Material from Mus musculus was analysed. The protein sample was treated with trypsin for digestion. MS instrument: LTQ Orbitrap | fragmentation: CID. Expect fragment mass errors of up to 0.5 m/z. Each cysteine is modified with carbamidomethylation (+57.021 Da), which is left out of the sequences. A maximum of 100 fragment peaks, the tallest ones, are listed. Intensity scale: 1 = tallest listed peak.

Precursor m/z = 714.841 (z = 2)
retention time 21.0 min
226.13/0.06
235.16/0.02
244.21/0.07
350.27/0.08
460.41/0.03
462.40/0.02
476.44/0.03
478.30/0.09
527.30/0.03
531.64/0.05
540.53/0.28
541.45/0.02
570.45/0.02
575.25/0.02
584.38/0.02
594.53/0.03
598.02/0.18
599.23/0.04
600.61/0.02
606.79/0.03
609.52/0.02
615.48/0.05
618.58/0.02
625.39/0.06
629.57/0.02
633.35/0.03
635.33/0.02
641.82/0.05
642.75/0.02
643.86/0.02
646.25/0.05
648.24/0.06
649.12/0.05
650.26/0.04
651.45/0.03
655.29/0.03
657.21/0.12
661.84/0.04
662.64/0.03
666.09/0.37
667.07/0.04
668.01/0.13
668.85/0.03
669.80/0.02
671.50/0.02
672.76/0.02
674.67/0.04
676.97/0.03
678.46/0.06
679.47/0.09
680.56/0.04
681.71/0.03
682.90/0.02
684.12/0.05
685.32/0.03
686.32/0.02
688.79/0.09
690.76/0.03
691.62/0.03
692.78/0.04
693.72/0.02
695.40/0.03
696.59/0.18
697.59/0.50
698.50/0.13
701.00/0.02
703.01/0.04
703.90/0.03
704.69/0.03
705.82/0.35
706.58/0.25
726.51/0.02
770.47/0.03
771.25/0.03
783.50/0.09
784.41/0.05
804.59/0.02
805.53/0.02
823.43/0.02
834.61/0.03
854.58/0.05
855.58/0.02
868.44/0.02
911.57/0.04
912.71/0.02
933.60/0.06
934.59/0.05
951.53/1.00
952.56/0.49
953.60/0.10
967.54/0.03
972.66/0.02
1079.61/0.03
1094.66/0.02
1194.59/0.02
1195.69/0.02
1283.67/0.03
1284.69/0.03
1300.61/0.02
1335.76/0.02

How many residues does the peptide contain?
It contains 14 residues.

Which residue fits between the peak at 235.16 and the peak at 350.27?
The spacing of 115.11 matches aspartate (D), whose residue mass is 115.03.

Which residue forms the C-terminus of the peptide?
Lysine [K].

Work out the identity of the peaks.
y_10 = 951.53 | y_10 13C = 952.56 | prec-18^2 = 705.82 | y_11^2 = 540.53 | y_12^2 = 598.02 | b_4 = 478.30 | y_8 = 783.50 | b_3 = 350.27 | y_2-17 = 244.21 | y_10-18 = 933.60 | y_6 = 625.39 | y_9 = 854.58 | y_8 13C = 784.41 | b_9 = 967.54 | y_11 = 1079.61 | y_12 = 1194.59 | b_8 = 804.59 | b_2 = 235.16 | y_5 = 462.40 | y_9 13C = 855.58 | y_12 13C = 1195.69

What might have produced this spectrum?
YADKPAGTYSGGNK (confidence 99%)

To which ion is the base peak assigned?
m/z 951.53: y_10, the last 10 residues (PAGTYSGGNK), charge 1+.

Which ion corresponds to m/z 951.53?
What appears at m/z 951.53 is y_10, namely the last 10 residues (PAGTYSGGNK), charge 1+.

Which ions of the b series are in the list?
b2, b3, b4, b8 and b9.